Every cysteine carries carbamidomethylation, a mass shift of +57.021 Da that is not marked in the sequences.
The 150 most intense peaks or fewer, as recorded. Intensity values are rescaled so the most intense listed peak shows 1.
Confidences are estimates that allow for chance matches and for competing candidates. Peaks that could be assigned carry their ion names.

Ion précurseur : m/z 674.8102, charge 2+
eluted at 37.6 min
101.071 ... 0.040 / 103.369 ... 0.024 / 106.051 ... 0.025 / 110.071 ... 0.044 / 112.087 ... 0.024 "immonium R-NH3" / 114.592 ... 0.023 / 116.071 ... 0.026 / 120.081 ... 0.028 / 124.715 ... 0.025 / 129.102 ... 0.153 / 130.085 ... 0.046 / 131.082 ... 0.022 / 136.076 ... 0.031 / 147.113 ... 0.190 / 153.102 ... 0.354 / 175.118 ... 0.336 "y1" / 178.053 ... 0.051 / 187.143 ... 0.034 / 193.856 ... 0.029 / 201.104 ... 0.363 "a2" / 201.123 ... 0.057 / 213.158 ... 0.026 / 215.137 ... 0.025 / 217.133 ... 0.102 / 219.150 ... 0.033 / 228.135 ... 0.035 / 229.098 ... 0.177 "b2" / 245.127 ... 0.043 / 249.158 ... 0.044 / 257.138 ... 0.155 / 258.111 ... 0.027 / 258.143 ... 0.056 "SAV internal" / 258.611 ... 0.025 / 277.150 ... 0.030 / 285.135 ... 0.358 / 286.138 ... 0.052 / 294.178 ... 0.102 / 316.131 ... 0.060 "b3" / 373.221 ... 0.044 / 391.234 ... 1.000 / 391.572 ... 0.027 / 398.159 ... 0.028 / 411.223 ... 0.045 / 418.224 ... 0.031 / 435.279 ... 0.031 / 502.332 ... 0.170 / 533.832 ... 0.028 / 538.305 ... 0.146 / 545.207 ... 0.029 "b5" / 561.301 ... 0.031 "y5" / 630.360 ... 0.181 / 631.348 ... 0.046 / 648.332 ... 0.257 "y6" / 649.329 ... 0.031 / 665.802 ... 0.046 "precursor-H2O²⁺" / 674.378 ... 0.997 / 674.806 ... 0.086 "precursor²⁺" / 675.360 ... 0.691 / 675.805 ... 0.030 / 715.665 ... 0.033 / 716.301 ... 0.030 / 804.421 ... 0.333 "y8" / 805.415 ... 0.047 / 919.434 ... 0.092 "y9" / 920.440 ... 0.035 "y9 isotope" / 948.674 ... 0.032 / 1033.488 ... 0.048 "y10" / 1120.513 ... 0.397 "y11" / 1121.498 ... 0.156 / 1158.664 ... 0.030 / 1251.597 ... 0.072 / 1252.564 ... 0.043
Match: PMSNDGVSSAVER, secure
Mods: none
Elemental formula: C53H89N17O22S
Theoretical neutral mass: 1347.6089 Da
Precursor error: -2.2 ppm
Intensity explained: 28%
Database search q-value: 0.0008
Protein: DNA-directed RNA polymerase I subunit RPA135 (RPA135, P22138)
Taxon: Saccharomyces cerevisiae
Neutral mass: 1347.606 Da
Stretches of unproven order: P1-M2, G6-V7, S9-E12

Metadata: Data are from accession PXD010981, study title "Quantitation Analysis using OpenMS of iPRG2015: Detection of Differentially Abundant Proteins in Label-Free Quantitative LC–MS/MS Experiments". The analysed material came from Saccharomyces cerevisiae. Benchmark study testing how statistical analysis affects the detection of differentially abundant proteins in label-free LC-MS/MS. Four samples with a constant yeast tryptic digest background were spiked with six proteins at different known amounts, and each sample was analysed in three acquisitions. This project holds the OpenMS analysis exported to mzTab. Experimental condition: strain: S288c (ATCC 204508); material: tryptic digest of whole cells with spiked-in protein digests; spike-in mixture: sample 1. Cleavage enzyme: trypsin. For these measurements the instrument was Q Exactive and fragmentation was done by HCD.